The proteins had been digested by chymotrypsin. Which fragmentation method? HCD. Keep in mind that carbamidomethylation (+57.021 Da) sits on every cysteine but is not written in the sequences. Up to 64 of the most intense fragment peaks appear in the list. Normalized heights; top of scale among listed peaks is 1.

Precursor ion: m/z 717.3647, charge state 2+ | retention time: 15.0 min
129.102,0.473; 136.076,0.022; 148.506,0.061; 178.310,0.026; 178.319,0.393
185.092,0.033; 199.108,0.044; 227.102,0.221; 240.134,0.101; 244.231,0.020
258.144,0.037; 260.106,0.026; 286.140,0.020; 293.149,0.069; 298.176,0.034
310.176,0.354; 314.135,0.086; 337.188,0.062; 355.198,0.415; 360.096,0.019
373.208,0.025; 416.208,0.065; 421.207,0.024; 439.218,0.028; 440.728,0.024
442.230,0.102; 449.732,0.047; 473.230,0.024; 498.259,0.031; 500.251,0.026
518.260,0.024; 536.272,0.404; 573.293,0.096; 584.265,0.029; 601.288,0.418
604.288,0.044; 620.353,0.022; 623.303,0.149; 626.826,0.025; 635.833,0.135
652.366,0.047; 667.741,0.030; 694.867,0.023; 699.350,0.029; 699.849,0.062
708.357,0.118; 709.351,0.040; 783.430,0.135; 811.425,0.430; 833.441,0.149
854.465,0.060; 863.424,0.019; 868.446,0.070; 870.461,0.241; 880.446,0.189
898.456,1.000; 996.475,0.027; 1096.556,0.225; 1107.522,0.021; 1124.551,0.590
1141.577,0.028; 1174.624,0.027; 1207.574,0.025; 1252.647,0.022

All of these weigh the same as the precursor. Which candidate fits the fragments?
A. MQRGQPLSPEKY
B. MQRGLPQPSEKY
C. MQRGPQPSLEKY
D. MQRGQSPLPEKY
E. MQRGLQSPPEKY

It's A: MQRGQPLSPEKY. Totals of matched b and y ions: 17 for A, 12 for B, 10 for C, 15 for D and 13 for E.

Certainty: 99%
Peak annotations: 898.456: b8, 1124.551: b10, 811.425: b7, 601.288: b5, 355.198: int. PEK, 536.272: y4, 310.176: y2, 870.461: a8, 1096.556: a10, 227.102: int. PE, 880.446: b8-H2O, 623.303: y5, 833.441: y7, 783.430: a7, 708.357: precursor-H2O^2+, 442.230: int. SPEK, 240.134: int. EK-H2O, 573.293: a5, 314.135: int. SPE, 293.149: y2-NH3, 416.208: b3, 337.188: int. PEK-H2O, 449.732: b8^2+, 652.366: int. PLSPEK, 199.108: int. PE-CO, 258.144: int. EK, 298.176: int. PLS, 185.092: int. SP, 498.259: b9^2+, 584.265: b5-NH3, 439.218: y3, 1174.624: y10, 260.106: b2, 626.826: b11^2+, 440.728: b8-H2O^2+, 473.230: b4, 518.260: y4-H2O, 421.207: y3-H2O, 1252.647: b11, 136.076: Y immonium, 1107.522: b10-NH3